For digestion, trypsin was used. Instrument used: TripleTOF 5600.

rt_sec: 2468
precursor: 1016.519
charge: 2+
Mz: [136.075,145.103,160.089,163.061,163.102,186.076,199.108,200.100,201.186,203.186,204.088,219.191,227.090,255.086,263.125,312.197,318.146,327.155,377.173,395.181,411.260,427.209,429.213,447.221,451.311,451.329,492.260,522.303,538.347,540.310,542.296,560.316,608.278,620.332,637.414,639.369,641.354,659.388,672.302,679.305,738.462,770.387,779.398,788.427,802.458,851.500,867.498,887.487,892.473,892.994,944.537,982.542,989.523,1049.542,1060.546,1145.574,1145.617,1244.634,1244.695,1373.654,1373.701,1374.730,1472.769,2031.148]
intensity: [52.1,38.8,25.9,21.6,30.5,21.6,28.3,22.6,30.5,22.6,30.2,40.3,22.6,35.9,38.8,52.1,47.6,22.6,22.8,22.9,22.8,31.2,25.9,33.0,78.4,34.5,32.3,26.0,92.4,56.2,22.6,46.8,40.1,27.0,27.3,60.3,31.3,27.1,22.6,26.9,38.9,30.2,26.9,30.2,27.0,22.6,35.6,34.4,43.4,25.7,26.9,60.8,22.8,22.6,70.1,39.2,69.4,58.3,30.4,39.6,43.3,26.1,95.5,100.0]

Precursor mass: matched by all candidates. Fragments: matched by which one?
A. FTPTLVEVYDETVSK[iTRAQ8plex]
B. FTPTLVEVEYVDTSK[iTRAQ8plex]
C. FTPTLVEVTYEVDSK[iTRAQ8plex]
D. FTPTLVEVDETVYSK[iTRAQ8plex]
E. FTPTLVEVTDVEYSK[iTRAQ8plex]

Answer: A (FTPTLVEVYDETVSK[iTRAQ8plex]).

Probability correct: 0.99
Peaks accounted for: 451.31 y(1); 538.35 y(2); 637.41 y(3); 738.46 y(4); 867.50 y(5); 982.54 y(6); 1145.62 y(7); 1244.70 y(8); 1373.70 y(9); 1472.77 y(10); 892.47 y(13)^2; 447.22 b(4); 560.32 b(5); 659.39 b(6); 788.43 b(7); 887.49 b(8); 429.21 b(4)-H2O; 542.30 b(5)-H2O; 641.35 b(6)-H2O; 770.39 b(7)-H2O; 411.26 internal PTLV; 639.37 internal PTLVEV; 136.08 immonium Y